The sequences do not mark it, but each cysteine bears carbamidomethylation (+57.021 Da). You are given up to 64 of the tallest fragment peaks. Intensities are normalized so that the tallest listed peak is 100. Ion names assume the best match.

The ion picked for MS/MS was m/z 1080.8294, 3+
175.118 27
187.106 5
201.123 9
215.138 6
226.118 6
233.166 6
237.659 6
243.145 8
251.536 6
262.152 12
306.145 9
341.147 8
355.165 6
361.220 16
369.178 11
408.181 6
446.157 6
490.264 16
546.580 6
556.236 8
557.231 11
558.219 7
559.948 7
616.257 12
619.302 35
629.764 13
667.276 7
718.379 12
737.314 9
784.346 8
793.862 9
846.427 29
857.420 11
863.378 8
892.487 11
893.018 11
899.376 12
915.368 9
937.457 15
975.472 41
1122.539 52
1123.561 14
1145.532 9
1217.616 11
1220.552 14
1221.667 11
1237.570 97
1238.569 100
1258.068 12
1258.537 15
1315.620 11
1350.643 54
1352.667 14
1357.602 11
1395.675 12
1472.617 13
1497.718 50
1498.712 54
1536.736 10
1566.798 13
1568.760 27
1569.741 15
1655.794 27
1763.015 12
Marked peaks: y1 +R 175.118; y2 +S 262.152; y3 +V 361.220; y4 +E 490.264; y5 +E 619.302; y6 +V 718.379; y7 +Q 846.427; y8 +E 975.472; y9 +F 1122.539; y10 +D 1237.570; y11 +I 1350.643; y12 +F 1497.718; y13 +A 1568.760; y14 +S 1655.794; b4 446.157; b11 1258.537; b11^2 629.764; b12 +V 1357.602; b13 +D 1472.617; y10-NH3 1220.552; b5-H2O 556.236; b5-NH3 557.231; b14-H2O^2 784.346; b16-H2O^2 863.378; int(VS) 187.106; int(LS) 201.123; int(PQ) 226.118; int(NK) 243.145; int(SAF) 306.145; int(PQD) 341.147; y10 isotope 1238.569; y12 isotope 1498.712
Candidates, best first: {"SDENKPQDSQEVDLSAFIDFEQVEEVSR": 0.99}
Mods: none; Calculated mass: 3239.4742 Da; Error: -2.4 ppm; Bonds covered: 18 of 27; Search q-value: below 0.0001; Source protein: histidine kinase (cheA, Q6MQA1); Position in protein: 2-29; Observed mass: 3239.466 Da; Order not shown by the fragments: S1-N4, K5-E11

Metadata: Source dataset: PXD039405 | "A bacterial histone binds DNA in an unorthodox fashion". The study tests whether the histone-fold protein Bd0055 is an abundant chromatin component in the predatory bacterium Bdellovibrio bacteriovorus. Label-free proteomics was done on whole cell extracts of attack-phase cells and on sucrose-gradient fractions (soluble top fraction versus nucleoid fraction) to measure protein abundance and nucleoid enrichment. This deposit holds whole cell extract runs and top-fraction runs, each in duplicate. Sample details: organism: Bdellovibrio bacteriovorus; material: cells; extract: whole cell extract; method: Q Exactive, HCD, 120 min gradient. Digested with trypsin. Precursor fragmentation: HCD.